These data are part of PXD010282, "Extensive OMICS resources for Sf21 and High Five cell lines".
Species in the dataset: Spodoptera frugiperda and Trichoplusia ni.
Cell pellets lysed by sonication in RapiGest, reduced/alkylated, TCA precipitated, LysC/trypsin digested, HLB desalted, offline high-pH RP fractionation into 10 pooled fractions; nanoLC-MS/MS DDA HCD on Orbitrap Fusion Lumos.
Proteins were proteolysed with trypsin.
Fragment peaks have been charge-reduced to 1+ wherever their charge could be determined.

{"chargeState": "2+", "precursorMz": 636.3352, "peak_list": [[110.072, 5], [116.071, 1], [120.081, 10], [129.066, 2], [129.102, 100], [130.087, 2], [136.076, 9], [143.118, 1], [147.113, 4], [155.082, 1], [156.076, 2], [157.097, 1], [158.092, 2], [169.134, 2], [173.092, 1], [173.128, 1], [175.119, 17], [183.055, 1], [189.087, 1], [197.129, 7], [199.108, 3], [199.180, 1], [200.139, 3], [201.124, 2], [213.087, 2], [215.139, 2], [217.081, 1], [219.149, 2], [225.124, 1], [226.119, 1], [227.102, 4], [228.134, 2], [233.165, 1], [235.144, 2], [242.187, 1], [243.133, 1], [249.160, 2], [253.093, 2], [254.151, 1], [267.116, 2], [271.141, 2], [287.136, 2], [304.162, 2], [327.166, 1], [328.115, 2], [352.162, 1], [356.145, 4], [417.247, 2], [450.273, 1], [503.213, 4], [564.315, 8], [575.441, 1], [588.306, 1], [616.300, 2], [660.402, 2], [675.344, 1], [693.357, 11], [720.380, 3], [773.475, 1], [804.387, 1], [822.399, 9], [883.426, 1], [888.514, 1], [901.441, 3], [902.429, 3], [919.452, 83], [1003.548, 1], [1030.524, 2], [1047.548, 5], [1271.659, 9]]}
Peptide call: (pyro)-QIKPEEFIER, probability 0.99
Elemental formula: C58H90N14O18
Theoretical neutral mass: 1270.6558 Da
Precursor error: +0.1 ppm
Bonds covered: 8 of 9
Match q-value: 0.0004
Residues whose order the peaks leave open: Q1-I2
Annotated peaks: F immonium (120.081), y1-NH3 (158.092), y1 (175.119), a2 (197.129), int. PE-CO (199.108), int. IE-CO (215.139), b2 (225.124), int. PE (227.102), int. IK (242.187), int. IE (243.133), y2-NH3 (287.136), y2 (304.162), int. PEE (356.145), y3 (417.247), b4 (450.273), int. PEEF (503.213), y4 (564.315), int. PEEFI (616.300), y5-H2O (675.344), y5 (693.357), y6-H2O (804.387), y6 (822.399), y7-H2O (901.441), y7-NH3 (902.429), y7 (919.452), y8-NH3 (1030.524), y8 (1047.548), precursor (1271.659)